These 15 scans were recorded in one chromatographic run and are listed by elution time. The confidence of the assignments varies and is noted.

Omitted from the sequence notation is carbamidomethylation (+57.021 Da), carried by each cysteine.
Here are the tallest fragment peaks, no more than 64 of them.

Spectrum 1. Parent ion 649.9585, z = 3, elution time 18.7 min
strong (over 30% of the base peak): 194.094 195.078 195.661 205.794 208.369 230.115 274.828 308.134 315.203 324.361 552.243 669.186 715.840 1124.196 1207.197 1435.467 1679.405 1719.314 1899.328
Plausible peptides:
#1 TQCQPEDEGKEETTPAK (60%)
Matched peaks:
* 230.115 = b2
* 315.203 = y3
* 715.840 = y13++

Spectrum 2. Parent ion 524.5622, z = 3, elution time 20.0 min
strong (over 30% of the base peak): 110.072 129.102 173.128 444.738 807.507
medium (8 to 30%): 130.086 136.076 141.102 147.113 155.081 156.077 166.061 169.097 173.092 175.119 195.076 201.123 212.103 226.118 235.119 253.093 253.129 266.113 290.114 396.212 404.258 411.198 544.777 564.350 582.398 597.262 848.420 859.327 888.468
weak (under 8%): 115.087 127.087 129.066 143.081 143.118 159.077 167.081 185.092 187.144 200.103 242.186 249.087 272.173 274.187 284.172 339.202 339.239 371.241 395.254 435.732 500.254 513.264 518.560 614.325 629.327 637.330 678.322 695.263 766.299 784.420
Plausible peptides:
#1 SPDHEEAQDQLM[Oxidation]R (90%)
Matched peaks:
* 110.072 = imm. H
* 167.081 = b2-H2O
* 175.119 = y1
* 185.092 = b2
* 371.241 = y3-CH4SO
* 518.560 = p-H2O+++
* 614.325 = y5-CH4SO
* 678.322 = y5
* 695.263 = b6
* 766.299 = b7

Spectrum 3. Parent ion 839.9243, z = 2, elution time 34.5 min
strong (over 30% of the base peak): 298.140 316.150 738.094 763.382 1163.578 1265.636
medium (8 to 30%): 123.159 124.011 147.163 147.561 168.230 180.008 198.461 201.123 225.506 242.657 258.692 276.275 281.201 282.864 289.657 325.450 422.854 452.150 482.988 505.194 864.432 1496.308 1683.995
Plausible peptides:
#1 LDSVTPTTTPTESTTK (90%)
Matched peaks:
* 201.123 = a2
* 298.140 = b3-H2O
* 316.150 = b3
* 763.382 = y7
* 864.432 = y8
* 1163.578 = y11

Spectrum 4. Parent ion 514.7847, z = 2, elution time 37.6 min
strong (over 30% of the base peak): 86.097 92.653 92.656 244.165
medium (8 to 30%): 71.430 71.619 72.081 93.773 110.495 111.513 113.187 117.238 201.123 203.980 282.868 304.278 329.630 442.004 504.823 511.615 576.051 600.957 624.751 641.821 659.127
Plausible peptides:
#1 LSEVSPATPK (60%)
Matched peaks:
* 72.081 = imm. V
* 86.097 = imm. L/I
* 201.123 = b2
* 244.165 = y2

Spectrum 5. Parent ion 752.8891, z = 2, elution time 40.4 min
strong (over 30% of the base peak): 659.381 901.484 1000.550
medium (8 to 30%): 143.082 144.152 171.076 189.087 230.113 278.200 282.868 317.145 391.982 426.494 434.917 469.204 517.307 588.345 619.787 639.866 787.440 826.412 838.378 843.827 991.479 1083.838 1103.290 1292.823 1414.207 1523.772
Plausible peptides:
#1 STSTQVNQAASAALR (99%)
Matched peaks:
* 143.082 = int. AA
* 171.076 = b2-H2O
* 189.087 = b2
* 230.113 = int. TQ
* 317.145 = int. STQ
* 517.307 = y5
* 588.345 = y6
* 659.381 = y7
* 787.440 = y8
* 901.484 = y9
* 1000.550 = y10

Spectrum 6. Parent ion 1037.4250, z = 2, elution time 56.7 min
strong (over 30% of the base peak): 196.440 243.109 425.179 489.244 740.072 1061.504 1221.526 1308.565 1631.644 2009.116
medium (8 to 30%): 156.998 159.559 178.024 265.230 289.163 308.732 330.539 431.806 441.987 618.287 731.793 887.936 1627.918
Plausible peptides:
#1 EAGGQCYSCPAFQEAENR (90%)
Matched peaks:
* 243.109 = int. GGQ
* 289.163 = y2
* 425.179 = b5-H2O
* 489.244 = y4
* 618.287 = y5
* 1061.504 = y9
* 1221.526 = y10
* 1308.565 = y11

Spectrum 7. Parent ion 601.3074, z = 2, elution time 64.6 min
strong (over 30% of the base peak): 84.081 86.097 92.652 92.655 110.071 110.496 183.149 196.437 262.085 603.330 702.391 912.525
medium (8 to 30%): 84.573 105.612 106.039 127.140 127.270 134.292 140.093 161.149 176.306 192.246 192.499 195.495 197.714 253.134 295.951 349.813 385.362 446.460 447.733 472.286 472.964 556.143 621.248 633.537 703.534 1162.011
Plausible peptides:
#1 CEPIVMTVPR (90%)
Matched peaks:
* 86.097 = imm. L/I
* 262.085 = a2
* 472.286 = y4
* 603.330 = y5
* 702.391 = y6
* 912.525 = y8

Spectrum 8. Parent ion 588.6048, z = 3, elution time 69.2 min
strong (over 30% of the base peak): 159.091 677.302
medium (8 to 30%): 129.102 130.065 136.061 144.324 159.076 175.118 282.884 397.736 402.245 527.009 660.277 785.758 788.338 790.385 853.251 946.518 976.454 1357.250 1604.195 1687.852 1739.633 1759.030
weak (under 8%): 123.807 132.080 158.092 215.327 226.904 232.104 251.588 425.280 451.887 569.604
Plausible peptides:
#1 DADKETQWICDQVR (90%)
Matched peaks:
* 158.092 = y1-NH3
* 159.076 = a2
* 159.091 = imm. W
* 175.118 = y1
* 402.245 = y3
* 660.277 = b6
* 677.302 = y5
* 788.338 = b7
* 790.385 = y6

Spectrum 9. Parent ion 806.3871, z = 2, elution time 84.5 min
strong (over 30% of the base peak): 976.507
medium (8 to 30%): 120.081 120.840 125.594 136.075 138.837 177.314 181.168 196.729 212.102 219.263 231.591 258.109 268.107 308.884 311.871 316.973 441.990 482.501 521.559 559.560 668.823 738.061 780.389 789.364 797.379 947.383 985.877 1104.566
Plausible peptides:
#1 QESYQPVVDYIDR (90%)
Matched peaks:
* 136.075 = imm. Y
* 258.109 = b2
* 668.823 = y11-H2O++
* 780.389 = y6
* 797.379 = p-H2O++
* 976.507 = y8
* 1104.566 = y9

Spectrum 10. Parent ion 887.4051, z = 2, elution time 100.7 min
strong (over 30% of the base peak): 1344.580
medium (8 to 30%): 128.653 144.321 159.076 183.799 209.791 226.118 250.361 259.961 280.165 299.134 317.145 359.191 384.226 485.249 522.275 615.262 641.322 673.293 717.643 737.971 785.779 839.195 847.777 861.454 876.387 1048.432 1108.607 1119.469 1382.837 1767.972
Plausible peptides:
#1 ASASLPQAGDEFDFYR (90%)
Matched peaks:
* 159.076 = b2
* 226.118 = int. PQ
* 299.134 = b4-H2O
* 317.145 = b4
* 359.191 = int. SASL
* 485.249 = y3
* 615.262 = y10-H2O++
* 876.387 = y6
* 1048.432 = y8
* 1119.469 = y9
* 1344.580 = y11

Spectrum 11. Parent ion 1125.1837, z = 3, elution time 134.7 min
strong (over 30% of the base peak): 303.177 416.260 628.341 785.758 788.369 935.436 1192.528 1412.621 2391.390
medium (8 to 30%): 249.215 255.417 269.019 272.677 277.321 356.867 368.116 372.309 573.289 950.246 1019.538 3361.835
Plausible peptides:
#1 LSQDLETTEQLCSSLQQGYQEFCPDIQR (90%)
Matched peaks:
* 303.177 = y2
* 416.260 = y3
* 628.341 = y5
* 788.369 = y6
* 935.436 = y7
* 1192.528 = y9
* 1412.621 = y11

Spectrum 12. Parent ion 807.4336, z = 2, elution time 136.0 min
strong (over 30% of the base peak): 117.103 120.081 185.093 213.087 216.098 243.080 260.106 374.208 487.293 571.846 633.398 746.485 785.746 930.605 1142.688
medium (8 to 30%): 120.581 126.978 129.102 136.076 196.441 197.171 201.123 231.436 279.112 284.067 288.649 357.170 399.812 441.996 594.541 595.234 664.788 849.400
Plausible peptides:
#1 VCPDPDALLPYLIK (90%)
Matched peaks:
* 129.102 = y1-H2O
* 136.076 = imm. Y
* 260.106 = b2
* 374.208 = int. LPY
* 487.293 = int. LLPY
* 571.846 = y10++
* 633.398 = y5
* 746.485 = y6
* 930.605 = y8
* 1142.688 = y10

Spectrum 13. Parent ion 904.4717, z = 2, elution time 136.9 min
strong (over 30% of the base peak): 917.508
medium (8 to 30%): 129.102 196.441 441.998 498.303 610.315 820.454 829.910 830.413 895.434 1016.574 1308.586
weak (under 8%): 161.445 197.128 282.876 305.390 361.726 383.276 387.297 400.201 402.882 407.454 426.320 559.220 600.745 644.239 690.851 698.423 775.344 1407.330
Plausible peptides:
#1 SWGSNFIVPPLSFQTK (90%)
Matched peaks:
* 129.102 = y1-H2O
* 610.315 = y5
* 775.344 = b7-NH3
* 820.454 = y7
* 917.508 = y8
* 1016.574 = y9

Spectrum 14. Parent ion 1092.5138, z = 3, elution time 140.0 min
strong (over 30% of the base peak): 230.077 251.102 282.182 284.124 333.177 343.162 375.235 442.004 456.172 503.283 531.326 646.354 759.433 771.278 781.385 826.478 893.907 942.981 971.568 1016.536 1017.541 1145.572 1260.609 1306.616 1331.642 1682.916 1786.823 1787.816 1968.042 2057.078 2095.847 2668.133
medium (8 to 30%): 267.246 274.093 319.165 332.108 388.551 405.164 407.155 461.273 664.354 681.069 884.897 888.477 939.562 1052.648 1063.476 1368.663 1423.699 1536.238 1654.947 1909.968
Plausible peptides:
#1 NDLVGAQTVTDDLFPADGDADEGAELDGVVTR (90%)
Matched peaks:
* 230.077 = b2
* 284.124 = int. PAD
* 332.108 = int. TDD
* 343.162 = b3
* 375.235 = y3
* 456.172 = int. PADGD
* 531.326 = y5
* 646.354 = y6
* 759.433 = y7
* 781.385 = b8-H2O
* 884.897 = y18-H2O++
* 888.477 = y8
* 893.907 = y18++
* 1016.536 = y10
* 1145.572 = y11
* 1260.609 = y12
* 1331.642 = y13
* 1786.823 = y18
* 1787.816 = y18 iso1

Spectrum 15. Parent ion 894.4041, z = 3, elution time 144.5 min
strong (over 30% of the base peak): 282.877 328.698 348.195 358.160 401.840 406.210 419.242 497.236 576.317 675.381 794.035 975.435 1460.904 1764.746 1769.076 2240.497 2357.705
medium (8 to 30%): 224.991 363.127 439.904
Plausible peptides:
#1 LEDVDDDPLDGEDGCTFLVGLMQK (60%)
Matched peaks:
* 358.160 = b3
* 406.210 = y3
* 576.317 = y5
* 675.381 = y6

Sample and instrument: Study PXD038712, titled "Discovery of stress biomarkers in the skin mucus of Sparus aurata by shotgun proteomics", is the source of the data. Material from Sparus aurata was analysed. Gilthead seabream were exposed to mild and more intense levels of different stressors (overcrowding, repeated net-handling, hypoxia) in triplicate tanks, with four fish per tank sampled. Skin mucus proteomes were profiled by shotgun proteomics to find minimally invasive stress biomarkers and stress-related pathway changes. Experimental condition: material: skin mucus; treatment: hypoxia. Proteins were subjected to digestion with trypsin. The instrument in this experiment was Q Exactive.